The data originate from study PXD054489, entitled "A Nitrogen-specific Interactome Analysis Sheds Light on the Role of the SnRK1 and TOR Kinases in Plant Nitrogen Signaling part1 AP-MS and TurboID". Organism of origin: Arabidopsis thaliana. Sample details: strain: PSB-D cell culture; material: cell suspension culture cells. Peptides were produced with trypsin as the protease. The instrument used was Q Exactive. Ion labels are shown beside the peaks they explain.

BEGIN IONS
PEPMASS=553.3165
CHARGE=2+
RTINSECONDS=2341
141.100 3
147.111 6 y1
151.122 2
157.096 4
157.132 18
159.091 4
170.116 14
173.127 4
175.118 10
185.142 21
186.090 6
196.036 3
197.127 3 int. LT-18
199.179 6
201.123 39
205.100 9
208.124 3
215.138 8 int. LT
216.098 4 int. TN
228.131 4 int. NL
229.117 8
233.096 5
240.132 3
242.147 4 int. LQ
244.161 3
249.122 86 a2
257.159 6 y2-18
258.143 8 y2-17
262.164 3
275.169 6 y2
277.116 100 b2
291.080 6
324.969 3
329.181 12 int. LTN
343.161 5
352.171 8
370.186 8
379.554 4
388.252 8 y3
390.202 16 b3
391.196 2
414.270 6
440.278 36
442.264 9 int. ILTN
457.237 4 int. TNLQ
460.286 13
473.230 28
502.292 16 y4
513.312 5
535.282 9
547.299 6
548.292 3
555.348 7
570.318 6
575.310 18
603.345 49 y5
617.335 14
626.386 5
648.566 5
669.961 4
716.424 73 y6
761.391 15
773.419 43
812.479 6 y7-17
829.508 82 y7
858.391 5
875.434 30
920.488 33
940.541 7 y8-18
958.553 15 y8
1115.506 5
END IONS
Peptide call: FEILTNLQK 99%
Modifications: none; Elemental formula: C51H84N12O15; Mass error: +0.5 ppm; Explained intensity: 52%; Bond coverage: 8 of 8; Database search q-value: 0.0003; Measured neutral mass: 1104.618 Da